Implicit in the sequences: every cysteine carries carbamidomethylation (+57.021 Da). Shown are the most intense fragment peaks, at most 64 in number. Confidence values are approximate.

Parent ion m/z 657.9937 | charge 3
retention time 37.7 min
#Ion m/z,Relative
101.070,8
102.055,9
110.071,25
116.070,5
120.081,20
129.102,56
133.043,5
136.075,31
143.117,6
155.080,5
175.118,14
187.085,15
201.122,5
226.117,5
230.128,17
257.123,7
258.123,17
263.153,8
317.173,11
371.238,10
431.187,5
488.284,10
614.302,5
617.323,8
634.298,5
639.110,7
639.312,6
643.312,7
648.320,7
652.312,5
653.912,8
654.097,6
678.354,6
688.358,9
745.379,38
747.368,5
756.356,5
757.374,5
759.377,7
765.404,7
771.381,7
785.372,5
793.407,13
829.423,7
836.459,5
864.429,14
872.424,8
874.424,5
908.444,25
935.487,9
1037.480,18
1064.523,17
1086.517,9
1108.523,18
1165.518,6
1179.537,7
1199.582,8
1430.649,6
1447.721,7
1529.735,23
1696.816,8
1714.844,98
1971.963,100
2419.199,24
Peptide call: AWGKVGGHAAEYGAEALER
Confidence: 99%
Alternative assignments: nothing close
Mods: none | Theoretical neutral mass: 1970.9599 Da | Share of listed intensity explained: 61% | Bonds covered: 13 of 18 | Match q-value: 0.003 | Protein: Hemoglobin subunit alpha (HBA, P01966) | Residues: 14-32 | Organism: Bos taurus | Measured neutral mass: 1970.959 Da
Peak annotations:
* 102.055 = imm. E
* 110.071 = imm. H
* 136.075 = imm. Y
* 175.118 = y1
* 230.128 = a2
* 258.123 = b2
* 488.284 = y4
* 614.302 = b12(2+)
* 617.323 = y5
* 634.298 = b13-17(2+)
* 652.312 = prec-17(3+)
* 688.358 = y6
* 745.379 = y7
* 756.356 = y15-18(2+)
* 793.407 = b8
* 829.423 = y16(2+)
* 908.444 = y8
* 935.487 = b10
* 1037.480 = y9
* 1064.523 = b11
* 1108.523 = y10
* 1430.649 = y14
* 1529.735 = y15
* 1696.816 = y17-18
* 1714.844 = y17
* 1971.963 = prec

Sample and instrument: The sample analysed here came from Mus musculus. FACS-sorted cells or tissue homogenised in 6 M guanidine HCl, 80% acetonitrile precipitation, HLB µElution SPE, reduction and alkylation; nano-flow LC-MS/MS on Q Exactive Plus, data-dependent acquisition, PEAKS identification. Which protease was used? None; the peptides were measured undigested.